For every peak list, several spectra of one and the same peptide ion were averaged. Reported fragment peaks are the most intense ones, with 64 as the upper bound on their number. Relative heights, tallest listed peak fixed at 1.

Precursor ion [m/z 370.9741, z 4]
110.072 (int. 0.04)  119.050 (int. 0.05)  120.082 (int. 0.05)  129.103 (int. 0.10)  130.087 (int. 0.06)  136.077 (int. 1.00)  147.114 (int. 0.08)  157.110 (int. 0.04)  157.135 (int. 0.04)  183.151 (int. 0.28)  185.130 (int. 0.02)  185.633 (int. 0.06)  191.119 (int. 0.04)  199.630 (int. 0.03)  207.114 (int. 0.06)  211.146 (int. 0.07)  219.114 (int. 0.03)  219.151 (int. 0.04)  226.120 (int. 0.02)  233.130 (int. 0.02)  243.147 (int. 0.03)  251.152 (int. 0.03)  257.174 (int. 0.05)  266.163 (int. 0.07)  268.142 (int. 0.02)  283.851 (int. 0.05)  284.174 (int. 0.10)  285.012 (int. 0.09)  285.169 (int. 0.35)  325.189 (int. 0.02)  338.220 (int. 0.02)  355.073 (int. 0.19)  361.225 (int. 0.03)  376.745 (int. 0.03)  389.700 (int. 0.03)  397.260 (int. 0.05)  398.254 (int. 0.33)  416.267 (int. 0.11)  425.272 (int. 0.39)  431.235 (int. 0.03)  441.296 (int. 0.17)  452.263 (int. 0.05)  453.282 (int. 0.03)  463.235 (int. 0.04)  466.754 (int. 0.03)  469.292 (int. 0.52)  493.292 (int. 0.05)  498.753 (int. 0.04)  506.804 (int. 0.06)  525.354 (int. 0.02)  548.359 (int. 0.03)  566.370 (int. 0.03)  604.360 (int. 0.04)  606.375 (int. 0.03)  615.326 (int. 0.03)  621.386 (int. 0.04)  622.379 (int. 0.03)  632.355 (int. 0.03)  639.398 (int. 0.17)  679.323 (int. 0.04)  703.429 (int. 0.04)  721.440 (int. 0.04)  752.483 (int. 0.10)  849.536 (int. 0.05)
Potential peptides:
  RQLAYPINKLHK	99%
Elemental formula: C68H113N21O16; Residues the ladder does not order: R1-Q2
Annotation: 147.11: y1 | 284.17: y2 | 397.26: y3 | 525.35: y4 | 639.40: y5 | 752.48: y6 | 376.75: y6^2 | 849.54: y7 | 425.27: y7^2 | 283.85: y7^3 | 506.80: y8^2 | 285.17: b2 | 398.25: b3 | 199.63: b3^2 | 469.29: b4 | 632.36: b5 | 129.10: y1-18 | 130.09: y1-17 | 266.16: y2-18 | 268.14: b2-17 | 191.12: b3-17^2 | 452.26: b4-17 | 615.33: b5-17 | 257.17: a2 | 441.30: a4 | 604.36: a5 | 157.14: int(LA-28) | 183.15: int(PI-28) | 185.13: int(LA) | 211.15: int(PI) | 243.15: int(NK) | 251.15: int(LH) | 325.19: int(PIN) | 453.28: int(PINK) | 493.29: int(NKLH) | 566.37: int(PINKL) | 703.43: int(PINKLH) | 110.07: immonium H | 136.08: immonium Y

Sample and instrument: Organism: Escherichia coli. Dissociation method: HCD.